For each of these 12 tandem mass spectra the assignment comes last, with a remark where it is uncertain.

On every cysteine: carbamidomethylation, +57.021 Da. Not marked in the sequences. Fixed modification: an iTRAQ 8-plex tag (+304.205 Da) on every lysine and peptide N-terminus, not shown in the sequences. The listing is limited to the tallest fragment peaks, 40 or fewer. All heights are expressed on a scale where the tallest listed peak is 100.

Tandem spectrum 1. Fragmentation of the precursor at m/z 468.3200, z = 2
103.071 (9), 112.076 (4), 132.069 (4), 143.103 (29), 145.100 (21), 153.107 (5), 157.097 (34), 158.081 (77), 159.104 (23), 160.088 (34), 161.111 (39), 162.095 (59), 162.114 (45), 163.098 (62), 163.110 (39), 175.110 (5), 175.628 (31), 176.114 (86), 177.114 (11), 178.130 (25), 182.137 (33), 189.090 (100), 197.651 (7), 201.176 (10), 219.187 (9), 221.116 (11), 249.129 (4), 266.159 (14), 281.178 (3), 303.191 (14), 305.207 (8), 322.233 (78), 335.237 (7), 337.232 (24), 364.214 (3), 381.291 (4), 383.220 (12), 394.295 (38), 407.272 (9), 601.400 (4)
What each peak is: nothing assigned
Possible identities: unassigned

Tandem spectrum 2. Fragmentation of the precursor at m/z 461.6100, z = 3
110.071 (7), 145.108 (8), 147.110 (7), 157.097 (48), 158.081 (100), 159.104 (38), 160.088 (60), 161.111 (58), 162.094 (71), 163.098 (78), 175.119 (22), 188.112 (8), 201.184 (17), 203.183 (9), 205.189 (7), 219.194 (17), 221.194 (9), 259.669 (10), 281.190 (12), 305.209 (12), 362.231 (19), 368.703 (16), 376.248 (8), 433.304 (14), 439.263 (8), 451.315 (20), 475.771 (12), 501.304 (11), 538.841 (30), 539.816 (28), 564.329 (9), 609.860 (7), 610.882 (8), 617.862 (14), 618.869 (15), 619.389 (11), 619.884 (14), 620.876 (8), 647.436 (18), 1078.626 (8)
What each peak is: nothing assigned
Possible identities: unidentified

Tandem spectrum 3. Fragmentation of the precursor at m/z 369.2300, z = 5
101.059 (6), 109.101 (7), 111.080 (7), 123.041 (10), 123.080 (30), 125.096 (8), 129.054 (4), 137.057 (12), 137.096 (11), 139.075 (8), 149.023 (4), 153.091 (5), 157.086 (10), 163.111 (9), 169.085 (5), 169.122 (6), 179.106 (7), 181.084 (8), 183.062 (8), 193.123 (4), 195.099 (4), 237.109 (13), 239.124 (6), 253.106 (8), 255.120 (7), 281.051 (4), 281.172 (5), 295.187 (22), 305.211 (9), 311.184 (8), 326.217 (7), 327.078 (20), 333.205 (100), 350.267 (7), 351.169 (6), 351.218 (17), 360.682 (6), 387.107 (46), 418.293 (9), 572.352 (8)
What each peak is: nothing assigned
Possible identities: no reliable match

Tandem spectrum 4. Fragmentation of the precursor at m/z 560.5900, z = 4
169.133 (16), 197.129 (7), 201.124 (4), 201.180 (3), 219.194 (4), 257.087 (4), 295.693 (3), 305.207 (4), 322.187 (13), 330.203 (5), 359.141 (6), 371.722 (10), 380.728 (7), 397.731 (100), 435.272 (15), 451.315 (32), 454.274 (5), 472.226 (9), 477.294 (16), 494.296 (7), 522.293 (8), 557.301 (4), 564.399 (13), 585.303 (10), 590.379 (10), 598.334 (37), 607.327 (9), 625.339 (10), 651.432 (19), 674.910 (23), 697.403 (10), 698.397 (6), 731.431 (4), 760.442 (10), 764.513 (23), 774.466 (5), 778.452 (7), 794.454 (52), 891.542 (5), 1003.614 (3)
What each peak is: y1 451.315, y2 564.399, y3 651.432, y4 764.513, y9^2 674.910, b2 477.294, b3 590.379, b5 778.452, b6 891.542, b5-H2O 760.442, internal PNM[+15.9949]LI 585.303
Possible identities: {"TAISTLPNM[+15.9949]LILSLK": 0.98}

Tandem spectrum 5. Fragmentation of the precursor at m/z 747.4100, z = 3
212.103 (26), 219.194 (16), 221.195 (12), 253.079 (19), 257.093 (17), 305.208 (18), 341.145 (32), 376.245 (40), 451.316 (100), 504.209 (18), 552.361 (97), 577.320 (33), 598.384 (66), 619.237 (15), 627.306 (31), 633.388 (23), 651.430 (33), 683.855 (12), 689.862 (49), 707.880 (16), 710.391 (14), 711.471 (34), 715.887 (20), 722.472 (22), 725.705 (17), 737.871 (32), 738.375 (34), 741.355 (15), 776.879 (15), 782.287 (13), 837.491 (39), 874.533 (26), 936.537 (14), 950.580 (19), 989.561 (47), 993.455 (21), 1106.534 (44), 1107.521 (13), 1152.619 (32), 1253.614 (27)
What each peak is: nothing assigned
Possible identities: no confident match

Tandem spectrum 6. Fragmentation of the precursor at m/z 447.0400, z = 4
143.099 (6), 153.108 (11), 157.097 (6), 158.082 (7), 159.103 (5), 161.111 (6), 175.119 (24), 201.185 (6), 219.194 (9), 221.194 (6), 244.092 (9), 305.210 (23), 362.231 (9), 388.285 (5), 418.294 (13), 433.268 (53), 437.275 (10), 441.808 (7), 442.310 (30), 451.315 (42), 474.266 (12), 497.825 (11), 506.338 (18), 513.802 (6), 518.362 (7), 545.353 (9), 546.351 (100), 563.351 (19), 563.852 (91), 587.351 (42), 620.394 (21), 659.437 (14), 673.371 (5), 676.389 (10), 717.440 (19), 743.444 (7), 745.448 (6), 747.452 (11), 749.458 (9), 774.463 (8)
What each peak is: y1 451.315, y2^2 442.310, y3^2 506.338, y4^2 563.852, y5^2 620.394, b1 362.231, b2 433.268, b3 546.351, b4 659.437, b5 774.463, y3-NH3^2 497.825, a3 518.362, internal DQ 244.092, internal DQK 676.389, whole tag 305.210
Possible identities: {"GALIDQKK": 0.99}

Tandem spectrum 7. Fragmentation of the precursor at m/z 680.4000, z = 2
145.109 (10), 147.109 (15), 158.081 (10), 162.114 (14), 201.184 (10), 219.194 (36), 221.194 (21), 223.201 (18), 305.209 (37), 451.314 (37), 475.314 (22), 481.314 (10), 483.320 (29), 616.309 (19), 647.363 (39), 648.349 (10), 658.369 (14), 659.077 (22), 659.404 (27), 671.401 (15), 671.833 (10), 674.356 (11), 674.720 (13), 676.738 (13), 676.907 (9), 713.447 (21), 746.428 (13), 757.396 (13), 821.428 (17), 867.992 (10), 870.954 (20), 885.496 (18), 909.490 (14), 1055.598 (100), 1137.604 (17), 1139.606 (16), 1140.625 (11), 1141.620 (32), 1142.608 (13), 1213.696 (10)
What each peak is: y1 451.314, y3 713.447, y5 885.496, b2 475.314, b4 647.363, b5 746.428, b6 909.490, p-H2O^2 671.401, whole tag 305.209
Possible identities: {"GLGDVYK": 0.45, "none of these": 0.55}

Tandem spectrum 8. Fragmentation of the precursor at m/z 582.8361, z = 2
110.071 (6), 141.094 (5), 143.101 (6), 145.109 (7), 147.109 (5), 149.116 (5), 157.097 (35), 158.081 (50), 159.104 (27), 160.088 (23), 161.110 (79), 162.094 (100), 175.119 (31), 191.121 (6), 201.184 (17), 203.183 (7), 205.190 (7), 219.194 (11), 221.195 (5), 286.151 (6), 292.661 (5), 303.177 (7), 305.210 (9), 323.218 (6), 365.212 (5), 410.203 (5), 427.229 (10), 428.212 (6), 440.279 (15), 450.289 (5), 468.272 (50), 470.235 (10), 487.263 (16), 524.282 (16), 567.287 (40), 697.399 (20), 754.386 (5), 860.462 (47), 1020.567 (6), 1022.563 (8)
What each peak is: y1 175.119, y2 303.177, y4 487.263, y5^2 292.661, y6 697.399, b1 468.272, y2-NH3 286.151, y4-NH3 470.235, y5-NH3 567.287, a1 440.279, internal PPSQ 410.203, whole tag 305.210
Possible identities: {"YIPPSQR": 0.85, "none of these": 0.15}

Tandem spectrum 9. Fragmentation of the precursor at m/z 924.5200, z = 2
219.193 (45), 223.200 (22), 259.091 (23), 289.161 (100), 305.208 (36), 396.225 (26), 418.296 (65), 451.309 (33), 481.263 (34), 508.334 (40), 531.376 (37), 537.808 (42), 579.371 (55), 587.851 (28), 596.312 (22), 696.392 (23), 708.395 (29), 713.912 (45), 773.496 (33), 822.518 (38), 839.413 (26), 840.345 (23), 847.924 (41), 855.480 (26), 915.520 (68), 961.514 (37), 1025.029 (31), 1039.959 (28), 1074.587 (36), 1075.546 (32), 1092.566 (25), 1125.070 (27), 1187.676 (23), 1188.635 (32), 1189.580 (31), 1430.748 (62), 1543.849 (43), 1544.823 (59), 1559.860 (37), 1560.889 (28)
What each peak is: y3 289.161, y10 1075.546, y11 1188.635, y13 1430.748, b1 418.296, b2 531.376, b4 773.496, b11 1559.860, p-H2O^2 915.520
Possible identities: {"LLELLTQSIEDGGR": 0.60, "none of these": 0.40}

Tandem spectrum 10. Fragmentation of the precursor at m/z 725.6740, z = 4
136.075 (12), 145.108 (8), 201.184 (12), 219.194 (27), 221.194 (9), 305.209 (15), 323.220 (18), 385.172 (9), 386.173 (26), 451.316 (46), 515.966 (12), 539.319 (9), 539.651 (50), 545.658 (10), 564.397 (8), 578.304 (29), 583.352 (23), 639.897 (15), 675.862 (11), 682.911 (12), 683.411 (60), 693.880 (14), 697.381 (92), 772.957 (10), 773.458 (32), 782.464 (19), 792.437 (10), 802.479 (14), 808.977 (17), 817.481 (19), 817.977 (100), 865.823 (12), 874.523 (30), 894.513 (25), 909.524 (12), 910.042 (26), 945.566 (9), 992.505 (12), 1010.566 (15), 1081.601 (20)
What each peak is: y5 909.524, y6 1010.566, y7 1081.601, b5^2 583.352, b6^2 639.897, b7^2 683.411, b9^2 782.464, b10^2 817.977, b11^2 874.523, b12^2 910.042, b13^2 945.566, b17^3 894.513, b9-H2O^2 773.458, b10-H2O^2 808.977, internal TKEE 792.437
Possible identities: {"KAEVELSPTALAATKEELS": 0.99}

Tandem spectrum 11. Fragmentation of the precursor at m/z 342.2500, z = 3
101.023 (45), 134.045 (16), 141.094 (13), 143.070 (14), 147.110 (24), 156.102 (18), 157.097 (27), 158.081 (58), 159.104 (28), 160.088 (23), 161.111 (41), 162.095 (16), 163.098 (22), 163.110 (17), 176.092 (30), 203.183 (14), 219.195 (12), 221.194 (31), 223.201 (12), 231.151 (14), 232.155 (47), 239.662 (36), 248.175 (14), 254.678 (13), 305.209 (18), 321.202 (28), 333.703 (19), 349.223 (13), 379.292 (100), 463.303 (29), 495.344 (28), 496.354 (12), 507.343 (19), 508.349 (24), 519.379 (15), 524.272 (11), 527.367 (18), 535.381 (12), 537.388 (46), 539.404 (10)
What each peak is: nothing assigned
Possible identities: unidentified

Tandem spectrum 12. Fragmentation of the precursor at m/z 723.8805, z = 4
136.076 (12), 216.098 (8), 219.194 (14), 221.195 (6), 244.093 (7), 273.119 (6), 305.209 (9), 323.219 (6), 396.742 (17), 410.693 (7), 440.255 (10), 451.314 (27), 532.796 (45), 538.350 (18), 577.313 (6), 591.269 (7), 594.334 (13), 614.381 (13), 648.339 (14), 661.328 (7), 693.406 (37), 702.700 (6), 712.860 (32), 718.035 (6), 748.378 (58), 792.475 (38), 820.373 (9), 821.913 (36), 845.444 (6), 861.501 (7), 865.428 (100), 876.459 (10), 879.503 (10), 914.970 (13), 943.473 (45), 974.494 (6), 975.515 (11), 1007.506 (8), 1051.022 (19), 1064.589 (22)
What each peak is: nothing assigned
Possible identities: unidentified

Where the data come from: This one is from Phaeodactylum tricornutum. Proteins were subjected to digestion with trypsin. The mass spectrometer was LTQ Orbitrap Velos.